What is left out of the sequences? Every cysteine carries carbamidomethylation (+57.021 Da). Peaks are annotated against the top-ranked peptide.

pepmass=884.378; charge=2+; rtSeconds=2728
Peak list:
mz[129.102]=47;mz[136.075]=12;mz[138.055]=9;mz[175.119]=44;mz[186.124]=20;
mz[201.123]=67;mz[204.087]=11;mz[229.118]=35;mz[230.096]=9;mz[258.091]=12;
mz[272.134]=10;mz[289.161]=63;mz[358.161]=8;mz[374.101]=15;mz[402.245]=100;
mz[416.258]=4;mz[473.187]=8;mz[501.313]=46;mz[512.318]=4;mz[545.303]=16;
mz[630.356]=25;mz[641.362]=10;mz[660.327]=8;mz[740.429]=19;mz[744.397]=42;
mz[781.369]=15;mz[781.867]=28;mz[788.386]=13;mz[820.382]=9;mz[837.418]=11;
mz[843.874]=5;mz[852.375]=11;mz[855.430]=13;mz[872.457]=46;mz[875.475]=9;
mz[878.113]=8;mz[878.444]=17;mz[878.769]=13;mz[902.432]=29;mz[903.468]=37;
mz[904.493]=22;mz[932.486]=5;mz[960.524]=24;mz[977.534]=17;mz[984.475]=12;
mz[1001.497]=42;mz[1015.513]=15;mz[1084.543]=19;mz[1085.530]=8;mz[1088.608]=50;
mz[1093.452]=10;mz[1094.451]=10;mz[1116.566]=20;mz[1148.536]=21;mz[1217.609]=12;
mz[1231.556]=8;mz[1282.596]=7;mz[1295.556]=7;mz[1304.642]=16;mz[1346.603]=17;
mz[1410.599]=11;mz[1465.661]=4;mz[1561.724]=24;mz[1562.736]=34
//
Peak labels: 175.119 y1 +R, 289.161 y2 +N, 402.245 y3 +L, 501.313 y4 +V, 630.356 y5 +E, 744.397 y6 +N, 872.457 y7 +Q, 1001.497 y8 +E, 1148.536 y9 +M(ox), 1410.599 y11 +DM(ox), 229.118 b2 +DL, 358.161 b3 +E, 473.187 b4 +D, 272.134 y2-17, 855.430 y7-17, 984.475 y8-17, 1084.543 y9-64, 1346.603 y11-64, 201.123 a2, 852.375 prec-64^2+
Peptide call: DLEDM(ox)M(ox)EQNEVLNR (confidence 99%)
Mods: oxidation on M5 and oxidation on M6
Chemical formula: C69H114N20O30S2
Intensity explained: 48%
Bond coverage: 12 of 13
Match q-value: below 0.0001
Measured neutral mass: 1766.741 Da
Order not shown by the fragments: D1-L2
Another precursor seems to contribute: RLIEEVYGKPCSTTLNQDEAVAR (3+, m/z 883.78): 416.258 y4, 512.318 b4, 545.303 y5, 641.362 b5, 660.327 y6, 740.429 b6, 788.386 y7, 902.432 y8, 1015.513 y9, 1088.608 b9, 1116.566 y10, 1217.609 y11, 1304.642 y12, 1561.724 y14

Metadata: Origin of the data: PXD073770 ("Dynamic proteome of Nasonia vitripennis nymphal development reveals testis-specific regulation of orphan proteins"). The sample was taken from Nasonia vitripennis. The sample was digested using trypsin. Spectra were acquired on Q Exactive HF.